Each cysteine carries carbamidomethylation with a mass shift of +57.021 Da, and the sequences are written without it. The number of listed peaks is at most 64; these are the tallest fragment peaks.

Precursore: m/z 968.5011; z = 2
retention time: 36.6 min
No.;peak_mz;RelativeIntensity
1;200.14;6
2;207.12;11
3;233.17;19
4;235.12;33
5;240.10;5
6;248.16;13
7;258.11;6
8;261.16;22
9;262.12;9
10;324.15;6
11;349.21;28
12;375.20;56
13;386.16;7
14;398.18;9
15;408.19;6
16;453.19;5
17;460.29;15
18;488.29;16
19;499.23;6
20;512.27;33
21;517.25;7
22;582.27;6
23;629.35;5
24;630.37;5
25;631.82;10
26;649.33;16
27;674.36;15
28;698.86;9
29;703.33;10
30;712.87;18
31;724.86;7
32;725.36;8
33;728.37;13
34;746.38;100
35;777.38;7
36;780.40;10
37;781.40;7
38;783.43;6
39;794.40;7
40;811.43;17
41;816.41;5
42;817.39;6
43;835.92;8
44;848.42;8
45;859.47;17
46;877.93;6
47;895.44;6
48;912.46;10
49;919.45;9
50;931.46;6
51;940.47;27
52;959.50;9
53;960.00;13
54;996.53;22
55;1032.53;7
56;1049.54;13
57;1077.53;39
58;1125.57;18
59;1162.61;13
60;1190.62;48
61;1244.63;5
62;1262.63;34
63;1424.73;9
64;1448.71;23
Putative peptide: LFNLWHEHLPHYTTK, probability 99%
Modified residues: none
Elemental formula: C93H130N24O22
Explained intensity: 85%
Cleavages seen: 13 of 14
Order not shown by the fragments: L1-F2
Ion assignments: int PH-28 (207.12), a2 (233.17), int PH (235.12), y2 (248.16), b2 (261.16), int FN (262.12), int WH (324.15), y3 (349.21), b3 (375.20), int PHY (398.18), int WHE (453.19), a4 (460.29), b4 (488.29), int PHYT (499.23), y4 (512.27), int HEHL (517.25), y10^2 (631.82), y5 (649.33), b5 (674.36), b11^2 (712.87), y11^2 (724.86), y11^2+i (725.36), y6-18 (728.37), y6 (746.38), y12^2 (781.40), a6 (783.43), b12^2 (794.40), b6 (811.43), b13-18^2 (835.92), y7 (859.47), b14^2 (895.44), b7 (940.47), p-18^2 (959.50), p-18^2+i (960.00), y8 (996.53), a8 (1049.54), b8 (1077.53), y9 (1125.57), a9 (1162.61), b9 (1190.62), y10-18 (1244.63), y10 (1262.63), b11 (1424.73), y11 (1448.71)

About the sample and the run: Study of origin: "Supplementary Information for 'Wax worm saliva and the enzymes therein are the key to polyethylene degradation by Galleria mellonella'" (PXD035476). Material from Galleria mellonella was analysed. Proteins were subjected to digestion with trypsin. Instrument of acquisition: Q Exactive HF.